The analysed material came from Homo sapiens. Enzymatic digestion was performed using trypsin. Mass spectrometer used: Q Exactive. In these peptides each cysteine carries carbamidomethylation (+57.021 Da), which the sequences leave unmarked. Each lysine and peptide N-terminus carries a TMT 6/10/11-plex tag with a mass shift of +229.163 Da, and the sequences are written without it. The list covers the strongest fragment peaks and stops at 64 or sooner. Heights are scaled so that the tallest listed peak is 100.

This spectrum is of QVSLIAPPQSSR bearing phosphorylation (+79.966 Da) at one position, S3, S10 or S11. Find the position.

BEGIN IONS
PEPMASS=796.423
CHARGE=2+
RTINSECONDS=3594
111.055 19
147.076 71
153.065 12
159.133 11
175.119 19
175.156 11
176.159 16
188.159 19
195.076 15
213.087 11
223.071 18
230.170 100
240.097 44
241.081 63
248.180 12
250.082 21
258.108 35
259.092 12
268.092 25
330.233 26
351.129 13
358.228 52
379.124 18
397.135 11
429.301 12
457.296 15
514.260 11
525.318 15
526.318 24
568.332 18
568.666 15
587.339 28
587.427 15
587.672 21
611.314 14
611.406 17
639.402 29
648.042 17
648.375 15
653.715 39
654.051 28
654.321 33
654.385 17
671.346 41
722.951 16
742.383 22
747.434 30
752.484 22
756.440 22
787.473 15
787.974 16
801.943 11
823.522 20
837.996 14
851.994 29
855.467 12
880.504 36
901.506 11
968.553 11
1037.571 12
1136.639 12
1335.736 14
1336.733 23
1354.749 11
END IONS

The peptide is QVS[+79.9663]LIAPPQSSR; the site is S3. The signal assigned to y6 at 671.346, y7 at 742.383 and y8 at 855.467 is compatible with S3 and not with S10. y6 at 671.346, y7 at 742.383 and y8 at 855.467 will fit S3 but will not fit S11.

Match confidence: firm, 99%
Ions assigned:
y1: 175.119
tag ion: 230.170
a1: 330.233
b1: 358.228
a2: 429.301
b2: 457.296
b3-H3PO4: 526.318
b4-H3PO4: 639.402
y6-NH3: 654.321
y6: 671.346
y7: 742.383
precursor-H3PO4 2+: 747.434
b5-H3PO4: 752.484
b6-H3PO4: 823.522
y8: 855.467
y9: 968.553
y10-H3PO4: 1037.571
y11-H3PO4: 1136.639